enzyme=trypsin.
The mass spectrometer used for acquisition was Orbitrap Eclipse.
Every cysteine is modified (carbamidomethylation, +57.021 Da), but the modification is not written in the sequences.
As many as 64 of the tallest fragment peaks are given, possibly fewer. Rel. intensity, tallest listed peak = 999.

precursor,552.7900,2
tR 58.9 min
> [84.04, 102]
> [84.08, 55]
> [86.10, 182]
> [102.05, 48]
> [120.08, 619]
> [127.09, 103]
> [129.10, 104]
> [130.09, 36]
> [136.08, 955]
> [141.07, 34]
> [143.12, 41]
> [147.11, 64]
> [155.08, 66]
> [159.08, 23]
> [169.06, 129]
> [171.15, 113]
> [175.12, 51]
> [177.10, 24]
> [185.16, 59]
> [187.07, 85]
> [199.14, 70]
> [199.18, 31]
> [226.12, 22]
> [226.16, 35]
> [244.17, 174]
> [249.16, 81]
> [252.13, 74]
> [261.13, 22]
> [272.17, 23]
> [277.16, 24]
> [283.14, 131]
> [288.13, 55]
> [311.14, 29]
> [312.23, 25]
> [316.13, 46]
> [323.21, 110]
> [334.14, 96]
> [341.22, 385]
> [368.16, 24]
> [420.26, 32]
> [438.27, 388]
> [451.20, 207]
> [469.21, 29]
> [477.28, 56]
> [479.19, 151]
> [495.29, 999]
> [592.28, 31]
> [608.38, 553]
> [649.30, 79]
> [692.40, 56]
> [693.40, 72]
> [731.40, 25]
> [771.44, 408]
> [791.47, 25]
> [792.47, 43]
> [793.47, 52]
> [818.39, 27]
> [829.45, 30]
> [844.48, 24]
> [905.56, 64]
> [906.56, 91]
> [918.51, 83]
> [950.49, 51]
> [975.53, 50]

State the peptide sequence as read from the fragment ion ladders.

At charge 2+, a precursor m/z of 552.7900 gives a neutral mass of 1103.565 Da.

y series (read from the C-terminus; start 19.018, water plus a proton):
y1 147.11: +128.09 = K
y2 244.17: +97.06 = P
y3 341.22: +97.05 = P
y4 438.27: +97.05 = P
y5 495.29: +57.02 = G
y6 608.38: +113.09 = L/I
y7 771.44: +163.06 = Y
y8 918.51: +147.07 = F
y9 975.53: +57.02 = G
The whole peptide (MH+) lies 129.04 above the last y ion, matching E

b series | from N-terminus | start H+ (1.007):
b? 187.07: +186.06 = a mass that would fit W, or A + D, or E + G
b? 334.14: +147.07 = F

Assigned peptide EGFYLGPPPK, theoretical mass 1103.565 Da. Note that the steps do not separate L from I.

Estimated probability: 99%
Annotation: imm. E-H2O (84.04), imm. K-NH3 (84.08), imm. L/I (86.10), a1 (102.05), imm. F (120.08), int(GP-CO) (127.09), y1-H2O (129.10), y1-NH3 (130.09), imm. Y (136.08), y1 (147.11), int(GP) (155.08), a2 (159.08), b2-H2O (169.06), b2 (187.07), y2-H2O (226.16), y2 (244.17), int(YL-CO) (249.16), int(GPP) (252.13), int(YL) (277.16), int(FY-CO) (283.14), int(FY) (311.14), b3-H2O (316.13), y3-H2O (323.21), b3 (334.14), y3 (341.22), int(GFY) (368.16), y4-H2O (420.26), y4 (438.27), b4-H2O (479.19), y5 (495.29), b5-H2O (592.28), y6 (608.38), b6-H2O (649.30), y7 (771.44), y8 (918.51), y9 (975.53)